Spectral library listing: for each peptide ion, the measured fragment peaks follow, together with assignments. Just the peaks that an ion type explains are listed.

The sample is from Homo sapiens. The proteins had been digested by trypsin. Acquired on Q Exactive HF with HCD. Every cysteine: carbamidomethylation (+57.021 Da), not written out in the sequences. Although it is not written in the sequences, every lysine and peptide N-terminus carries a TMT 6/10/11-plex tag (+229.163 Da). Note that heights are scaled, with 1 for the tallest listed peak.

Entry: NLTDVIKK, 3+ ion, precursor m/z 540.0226
230.170 ... 1.00 tag ion
316.218 ... 0.08 a1
344.213 ... 0.29 b1
376.276 ... 0.31 y1
429.302 ... 0.09 a2
457.297 ... 0.11 b2
473.347 ... 0.23 y4++
558.346 ... 0.06 b3
581.384 ... 0.07 y6++
673.372 ... 0.45 b4
733.534 ... 0.06 y2
772.440 ... 0.16 b5
846.618 ... 0.05 y3
885.525 ... 0.09 b6
Probability: 99%

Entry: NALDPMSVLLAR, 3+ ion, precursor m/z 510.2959
158.092 ... 0.09 y1-NH3
159.113 ... 0.10 internal SV-CO
175.119 ... 0.23 y1
187.108 ... 0.11 internal SV
229.130 ... 0.09 y2-NH3
230.170 ... 0.23 tag ion
246.156 ... 0.08 y2
300.192 ... 0.12 internal SVL
342.214 ... 0.08 y3-NH3
344.213 ... 0.22 b1
359.240 ... 0.12 y3
387.255 ... 0.16 a2
415.250 ... 0.50 b2
472.324 ... 0.23 y4
500.340 ... 0.06 a3
528.334 ... 0.21 b3
571.395 ... 0.11 y5
643.361 ... 1.00 b4
658.425 ... 0.46 y6
789.465 ... 0.14 y7
886.518 ... 0.08 y8
Probability: 99%